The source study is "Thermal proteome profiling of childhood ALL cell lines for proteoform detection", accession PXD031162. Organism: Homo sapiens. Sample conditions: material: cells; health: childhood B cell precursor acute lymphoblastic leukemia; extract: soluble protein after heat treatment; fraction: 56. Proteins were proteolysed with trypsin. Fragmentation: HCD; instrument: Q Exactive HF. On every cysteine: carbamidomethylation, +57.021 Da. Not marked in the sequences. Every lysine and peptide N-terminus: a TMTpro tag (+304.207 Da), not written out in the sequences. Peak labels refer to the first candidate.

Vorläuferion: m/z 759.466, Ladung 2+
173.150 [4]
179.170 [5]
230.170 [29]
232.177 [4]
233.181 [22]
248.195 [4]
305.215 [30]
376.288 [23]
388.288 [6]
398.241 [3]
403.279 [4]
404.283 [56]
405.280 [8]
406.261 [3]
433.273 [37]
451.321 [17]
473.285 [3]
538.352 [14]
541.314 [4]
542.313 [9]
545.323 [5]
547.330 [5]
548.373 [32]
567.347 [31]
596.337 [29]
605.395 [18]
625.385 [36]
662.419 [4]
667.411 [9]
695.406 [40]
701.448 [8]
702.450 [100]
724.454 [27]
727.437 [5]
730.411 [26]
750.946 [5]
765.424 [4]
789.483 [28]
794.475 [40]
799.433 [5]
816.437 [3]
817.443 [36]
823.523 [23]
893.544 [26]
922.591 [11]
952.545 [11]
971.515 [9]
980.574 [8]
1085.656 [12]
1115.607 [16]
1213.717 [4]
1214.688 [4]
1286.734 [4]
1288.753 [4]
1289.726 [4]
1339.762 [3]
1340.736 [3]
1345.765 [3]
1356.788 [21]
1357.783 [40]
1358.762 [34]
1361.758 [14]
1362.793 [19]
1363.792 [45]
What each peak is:
ion	m/z
tag ion	305.215
a1	405.280
b1	433.273
y1	451.321
y2	538.352
b2	596.337
y3	625.385
a3	667.411
b3	695.406
y4	724.454
p-NH3(2+)	750.946
b4	794.475
y5	823.523
b5	893.544
y6	922.591
b6	980.574
y7	1085.656
Proposed peptide: QYVVVSSK
Est. probability: 99%
Mods: only the fixed ones
Molecular formula: C57[13C]14H118N12[15N]4O19
Calculated monoisotopic mass: 1516.9110 Da
Explained intensity: 34%
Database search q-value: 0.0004
Protein match: Rho-associated protein kinase 1 (ROCK1, Q13464)
Protein positions: 1141-1148
Taxon: Homo sapiens
Residues whose order the peaks leave open: none